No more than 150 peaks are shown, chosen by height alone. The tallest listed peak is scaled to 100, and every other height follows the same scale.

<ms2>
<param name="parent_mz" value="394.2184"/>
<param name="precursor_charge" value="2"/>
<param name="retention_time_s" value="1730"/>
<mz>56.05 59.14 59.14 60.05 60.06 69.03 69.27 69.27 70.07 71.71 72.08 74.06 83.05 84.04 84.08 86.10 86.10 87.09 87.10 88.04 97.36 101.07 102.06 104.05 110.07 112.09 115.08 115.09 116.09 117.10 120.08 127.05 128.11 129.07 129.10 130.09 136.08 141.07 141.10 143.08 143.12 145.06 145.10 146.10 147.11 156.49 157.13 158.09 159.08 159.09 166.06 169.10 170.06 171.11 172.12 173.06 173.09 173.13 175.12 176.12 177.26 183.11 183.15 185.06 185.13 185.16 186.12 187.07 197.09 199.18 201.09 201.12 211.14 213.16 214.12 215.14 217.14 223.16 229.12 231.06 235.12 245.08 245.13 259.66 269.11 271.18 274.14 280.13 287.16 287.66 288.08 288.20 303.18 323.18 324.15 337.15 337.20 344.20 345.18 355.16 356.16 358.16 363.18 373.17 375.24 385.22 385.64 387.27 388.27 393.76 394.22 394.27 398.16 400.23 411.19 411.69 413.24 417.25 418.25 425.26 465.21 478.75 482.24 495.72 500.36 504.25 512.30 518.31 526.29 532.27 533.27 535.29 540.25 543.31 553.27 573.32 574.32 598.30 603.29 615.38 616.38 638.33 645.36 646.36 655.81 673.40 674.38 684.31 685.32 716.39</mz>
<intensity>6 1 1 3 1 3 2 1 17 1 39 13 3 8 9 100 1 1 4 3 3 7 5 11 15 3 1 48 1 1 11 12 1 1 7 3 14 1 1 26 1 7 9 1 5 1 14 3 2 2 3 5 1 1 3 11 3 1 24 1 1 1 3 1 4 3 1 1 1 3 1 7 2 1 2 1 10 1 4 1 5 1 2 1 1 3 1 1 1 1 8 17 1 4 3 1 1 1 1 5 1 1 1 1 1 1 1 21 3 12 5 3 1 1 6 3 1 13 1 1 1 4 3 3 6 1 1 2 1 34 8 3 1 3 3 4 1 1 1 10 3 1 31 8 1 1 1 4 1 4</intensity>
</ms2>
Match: AALDELR (confidence 0.99)
Calculated mass: 786.4236 Da
Matched intensity: 47%
Source protein: GCN5-related N-acetyltransferase (Pden_2843, A1B5Y3)
Location: 86-92
Protein's organism: Paracoccus denitrificans
Observed mass: 786.422 Da
Residues whose order the peaks leave open: none
Peak identities: 84.04 imm E-H2O | 86.10 imm L/I | 87.10 imm L/I isotope | 88.04 imm D | 102.06 imm E | 112.09 imm R-NH3 | 115.09 a2 | 116.09 a2 isotope | 143.08 b2 | 157.13 AL-CO internal | 158.09 y1-NH3 | 175.12 y1 | 176.12 y1 isotope | 185.13 AL internal | 201.12 LD-CO internal | 229.12 LD internal | 245.08 DE internal | 271.18 y2-NH3 | 288.20 y2 | 323.18 y5++ | 358.16 LDE internal | 385.22 p-H2O++ | 417.25 y3 | 418.25 y3 isotope | 532.27 y4 | 533.27 y4 isotope | 645.36 y5 | 646.36 y5 isotope | 716.39 y6

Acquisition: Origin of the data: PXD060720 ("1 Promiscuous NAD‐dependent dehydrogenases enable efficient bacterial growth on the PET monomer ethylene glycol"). The sample was taken from Paracoccus denitrificans SD1. Experimental condition: material: cells. Enzyme used for proteolysis: trypsin. Run on Orbitrap Exploris 480, fragmented with HCD.